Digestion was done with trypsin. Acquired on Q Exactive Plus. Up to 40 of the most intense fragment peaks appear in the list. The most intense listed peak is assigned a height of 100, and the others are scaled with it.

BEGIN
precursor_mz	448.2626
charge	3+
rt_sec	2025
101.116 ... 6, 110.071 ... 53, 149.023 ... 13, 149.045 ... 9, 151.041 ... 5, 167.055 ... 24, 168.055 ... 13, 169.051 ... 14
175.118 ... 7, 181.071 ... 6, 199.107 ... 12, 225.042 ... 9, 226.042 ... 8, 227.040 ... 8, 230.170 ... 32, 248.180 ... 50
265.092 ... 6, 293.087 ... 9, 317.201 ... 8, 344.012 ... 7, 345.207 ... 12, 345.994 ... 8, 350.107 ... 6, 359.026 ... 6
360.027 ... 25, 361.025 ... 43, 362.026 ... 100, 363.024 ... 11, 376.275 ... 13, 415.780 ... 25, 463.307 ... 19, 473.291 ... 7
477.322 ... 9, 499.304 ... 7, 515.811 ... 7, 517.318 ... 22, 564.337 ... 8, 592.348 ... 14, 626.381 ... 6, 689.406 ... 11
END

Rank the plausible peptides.
(+229.16)-SVTHPESK(+229.16) 0.99

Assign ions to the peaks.
- 110.071: H immonium
- 230.170: tag ion
- 317.201: b1
- 345.207: y4^2
- 376.275: y1
- 463.307: y2
- 499.304: b3-H2O
- 517.318: b3
- 592.348: y3
- 689.406: y4

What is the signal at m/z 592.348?
m/z 592.348 is labelled y3, which refers to the last 3 residues (ESK), charge 1+.